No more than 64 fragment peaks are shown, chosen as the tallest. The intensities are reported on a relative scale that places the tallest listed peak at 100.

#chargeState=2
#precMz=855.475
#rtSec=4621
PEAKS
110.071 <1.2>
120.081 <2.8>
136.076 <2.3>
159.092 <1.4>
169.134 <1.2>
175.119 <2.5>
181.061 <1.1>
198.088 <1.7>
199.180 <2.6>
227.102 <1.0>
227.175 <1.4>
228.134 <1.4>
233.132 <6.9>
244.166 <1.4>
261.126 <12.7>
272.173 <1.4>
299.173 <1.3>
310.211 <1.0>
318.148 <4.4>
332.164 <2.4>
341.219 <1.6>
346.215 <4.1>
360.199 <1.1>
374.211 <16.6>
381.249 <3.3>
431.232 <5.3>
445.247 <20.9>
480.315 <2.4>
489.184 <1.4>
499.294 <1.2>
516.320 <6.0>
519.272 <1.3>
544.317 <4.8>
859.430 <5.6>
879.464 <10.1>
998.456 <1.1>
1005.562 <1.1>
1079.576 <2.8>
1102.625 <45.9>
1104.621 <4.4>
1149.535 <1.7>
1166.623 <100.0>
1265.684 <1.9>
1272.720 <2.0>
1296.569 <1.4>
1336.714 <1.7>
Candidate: M[Oxidation]LLAVPPIPITEM[Oxidation]PR [high]
Modifications: oxidation on M1 and oxidation on M13; Chemical formula: C77H132N18O21S2; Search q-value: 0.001; Taxon: Drosophila melanogaster; Residues the ladder does not order: M1-L2, P6-I8, P9-M13
Annotated peaks: 175.119 y1 +R; 272.173 y2 +P; 859.430 y7; 1166.623 y10 +PPI; 1265.684 y11 +V; 261.126 b2 +M[Oxidation]L; 374.211 b3 +L; 445.247 b4 +A; 544.317 b5 +V; 1102.625 y10-CH4SO; 310.211 b3-CH4SO; 381.249 b4-CH4SO; 480.315 b5-CH4SO; 233.132 a2; 346.215 a3; 516.320 a5; 199.180 int LL-CO; 227.175 int LL

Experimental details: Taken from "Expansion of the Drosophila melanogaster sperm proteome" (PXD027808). Origin (species): Drosophila melanogaster. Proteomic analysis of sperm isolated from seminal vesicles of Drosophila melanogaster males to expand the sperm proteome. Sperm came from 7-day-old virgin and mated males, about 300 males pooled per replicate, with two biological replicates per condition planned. Protein digestion was performed with trypsin. These spectra were measured on Q Exactive.